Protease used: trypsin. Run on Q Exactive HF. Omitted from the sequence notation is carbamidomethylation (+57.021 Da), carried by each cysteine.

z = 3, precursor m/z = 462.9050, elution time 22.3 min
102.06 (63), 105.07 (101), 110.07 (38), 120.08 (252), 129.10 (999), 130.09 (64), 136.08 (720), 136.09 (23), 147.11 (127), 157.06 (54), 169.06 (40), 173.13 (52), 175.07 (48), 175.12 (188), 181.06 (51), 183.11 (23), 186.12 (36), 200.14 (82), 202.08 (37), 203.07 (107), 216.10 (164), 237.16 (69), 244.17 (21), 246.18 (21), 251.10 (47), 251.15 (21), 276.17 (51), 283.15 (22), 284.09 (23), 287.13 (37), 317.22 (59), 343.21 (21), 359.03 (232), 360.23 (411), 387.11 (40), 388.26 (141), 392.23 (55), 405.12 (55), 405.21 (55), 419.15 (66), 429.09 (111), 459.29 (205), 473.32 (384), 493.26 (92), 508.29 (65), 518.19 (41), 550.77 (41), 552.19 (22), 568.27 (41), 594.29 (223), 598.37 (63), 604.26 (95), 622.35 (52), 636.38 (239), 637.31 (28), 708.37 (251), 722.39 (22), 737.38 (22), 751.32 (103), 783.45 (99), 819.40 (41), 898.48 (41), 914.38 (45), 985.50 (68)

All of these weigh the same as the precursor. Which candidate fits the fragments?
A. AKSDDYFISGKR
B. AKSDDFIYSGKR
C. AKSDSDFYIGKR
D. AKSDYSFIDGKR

C fits best.

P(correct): 98%
Interpreted peaks: 175.12 (y1); 360.23 (y3); 473.32 (y4); 237.16 (y4++); 636.38 (y5); 783.45 (y6); 392.23 (y6++); 898.48 (y7); 985.50 (y8); 493.26 (y8++); 550.77 (y9++); 594.29 (y10++); 200.14 (b2); 604.26 (b6); 751.32 (b7); 914.38 (b8); 343.21 (y3-NH3); 183.11 (b2-NH3); 175.07 (internal SD-CO); 186.12 (internal GK); 203.07 (internal SD); 405.12 (internal SDSD); 120.08 (imm(F)); 136.08 (imm(Y))
Another precursor seems to contribute: EGDYAAAVK (2+, m/z 462.23): 147.11 (y1); 246.18 (y2); 317.22 (y3); 388.26 (y4); 459.29 (y5); 622.35 (y6); 737.38 (y7)